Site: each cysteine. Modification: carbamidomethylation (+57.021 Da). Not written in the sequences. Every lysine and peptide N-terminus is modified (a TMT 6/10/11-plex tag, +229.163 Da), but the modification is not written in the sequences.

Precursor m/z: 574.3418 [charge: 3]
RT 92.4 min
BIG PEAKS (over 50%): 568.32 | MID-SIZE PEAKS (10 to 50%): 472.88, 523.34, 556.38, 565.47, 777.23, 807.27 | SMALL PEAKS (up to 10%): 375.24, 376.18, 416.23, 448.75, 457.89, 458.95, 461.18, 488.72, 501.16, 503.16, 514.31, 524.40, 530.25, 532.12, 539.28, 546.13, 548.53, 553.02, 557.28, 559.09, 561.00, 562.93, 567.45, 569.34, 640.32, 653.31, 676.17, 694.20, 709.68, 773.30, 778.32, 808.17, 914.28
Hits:
* GFLFLHTLFIQR, very high, 99%
PTMs: only the fixed ones
Chemical formula: C82[13C]4H130N19[15N]O17
Monoisotopic mass: 1720.0027 Da
Precursor mass error: +0.5 ppm
Cleavages seen: 5 of 11
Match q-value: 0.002
From protein: Mitochondrial Rho GTPase 1 (Rhot1, Q8BG51)
Ion assignments: 777.23 (y6), 914.28 (y7), 694.20 (b4), 807.27 (b5), 472.88 (b6++), 523.34 (b7++), 653.31 (b9++), 546.13 (y4-NH3), 514.31 (y8++ or b7-H2O++), 568.32 (prec-H2O+++), 778.32 (y6 M+1), 808.17 (b5 M+1)

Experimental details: The sample is from Mus musculus. Protein digestion was performed with trypsin. Fragmentation was carried out by CID. Fragment masses are of low resolution, good to about 0.5 m/z.